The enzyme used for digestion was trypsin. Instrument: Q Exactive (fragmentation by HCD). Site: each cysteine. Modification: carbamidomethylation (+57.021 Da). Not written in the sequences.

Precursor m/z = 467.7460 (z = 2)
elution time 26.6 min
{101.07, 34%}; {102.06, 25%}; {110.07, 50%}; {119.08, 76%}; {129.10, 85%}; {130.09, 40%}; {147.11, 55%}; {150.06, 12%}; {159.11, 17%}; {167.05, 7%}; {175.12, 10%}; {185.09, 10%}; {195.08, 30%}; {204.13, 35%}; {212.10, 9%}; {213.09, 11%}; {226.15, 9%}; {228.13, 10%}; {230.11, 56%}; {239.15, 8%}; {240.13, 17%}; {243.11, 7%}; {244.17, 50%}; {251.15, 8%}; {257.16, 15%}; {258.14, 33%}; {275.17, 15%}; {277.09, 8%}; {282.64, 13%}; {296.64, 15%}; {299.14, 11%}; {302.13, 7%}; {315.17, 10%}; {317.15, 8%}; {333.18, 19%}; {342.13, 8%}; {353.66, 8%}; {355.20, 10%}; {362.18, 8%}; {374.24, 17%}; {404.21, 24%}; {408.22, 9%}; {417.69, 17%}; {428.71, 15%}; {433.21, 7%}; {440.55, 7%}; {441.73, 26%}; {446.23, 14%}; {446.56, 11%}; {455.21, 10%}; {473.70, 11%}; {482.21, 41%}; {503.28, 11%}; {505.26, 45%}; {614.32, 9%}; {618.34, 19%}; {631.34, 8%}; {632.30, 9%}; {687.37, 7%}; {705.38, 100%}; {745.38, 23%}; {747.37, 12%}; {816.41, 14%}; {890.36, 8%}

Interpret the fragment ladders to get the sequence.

Precursor m/z 467.7460, charge 2+, neutral mass 933.477 Da.

y ions, from the C-terminus, starting at water plus a proton (19.018):
y1 147.11: +128.09 = K
y2 204.13: +57.02 = G
y3 333.18: +129.05 = E
y4 404.21: +71.03 = A
y5 505.26: +101.05 = T
y6 618.34: +113.08 = L/I
y7 705.38: +87.04 = S
Last y -> MH+ (whole peptide): 229.10 = perhaps Q + T (order unknown)

With a proton (1.007) as the starting point, the b ladder from the N-terminus reads:
b2 230.11: +229.10 = perhaps Q + T (order unknown)
b3 317.15: +87.04 = S

That gives [229.10 Da]SLTAEGK; these steps do not settle the rest. Each L may be isoleucine.

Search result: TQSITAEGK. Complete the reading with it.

- TQ: calculated 229.106, observed 229.10
Calculated mass 933.477 Da; observed 933.477 Da.

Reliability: confident, 99%
Peak annotations:
705.38 → y7
129.10 → y1-H2O
230.11 → b2
147.11 → y1
505.26 → y5
130.09 → y1-NH3
204.13 → y2
101.07 → immonium Q
102.06 → immonium E
404.21 → y4
333.18 → y3
618.34 → y6
816.41 → y8-NH3
213.09 → b2-NH3
299.14 → b3-H2O
315.17 → y3-H2O
212.10 → b2-H2O
408.22 → y8-H2O^2+
317.15 → b3
302.13 → int(TAE)
687.37 → y7-H2O
Looks chimeric with: M(+15.99)EELHNQEVQK, 3+, precursor 467.56. Ions: y2 275.17, b2 277.09, y3 374.24, y4 503.28, y5 631.34, y6 745.38